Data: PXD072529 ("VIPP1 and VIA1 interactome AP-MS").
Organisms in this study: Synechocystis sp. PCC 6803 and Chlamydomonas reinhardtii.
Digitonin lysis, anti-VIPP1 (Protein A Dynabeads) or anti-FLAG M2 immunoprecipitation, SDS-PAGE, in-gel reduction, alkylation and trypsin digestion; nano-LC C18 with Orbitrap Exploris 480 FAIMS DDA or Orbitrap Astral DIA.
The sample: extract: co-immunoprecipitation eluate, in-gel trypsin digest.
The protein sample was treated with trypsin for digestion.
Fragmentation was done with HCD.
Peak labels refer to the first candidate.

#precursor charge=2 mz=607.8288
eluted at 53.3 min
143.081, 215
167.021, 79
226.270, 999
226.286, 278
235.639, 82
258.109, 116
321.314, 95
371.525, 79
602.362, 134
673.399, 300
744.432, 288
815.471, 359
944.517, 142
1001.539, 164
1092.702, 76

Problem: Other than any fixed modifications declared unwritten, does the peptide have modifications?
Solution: Nope.

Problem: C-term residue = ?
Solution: Arginine, R.

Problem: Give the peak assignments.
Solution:
815.471	y9
673.399	y7
744.432	y8
143.081	b2
1001.539	y11
944.517	y10
602.362	y6
258.109	internal-AGE

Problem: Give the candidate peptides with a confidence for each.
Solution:
* AAAGEAAAAALTAR, very high

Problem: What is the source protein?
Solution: Fe/B12 periplasmic-binding domain-containing protein (CHLRE_06g278168v5, A0A2K3DP07, Chlamydomonas reinhardtii), residues 151 to 164.

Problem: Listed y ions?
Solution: y6, y7, y8, y9, y10 and y11.

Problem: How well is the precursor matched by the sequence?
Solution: The calculated m/z equals 607.8280; accordingly, the error equals +1.3 ppm.

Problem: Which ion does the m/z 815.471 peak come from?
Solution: m/z 815.471 is due to y9, that is, the last 9 residues (AAAAALTAR), charge 1+.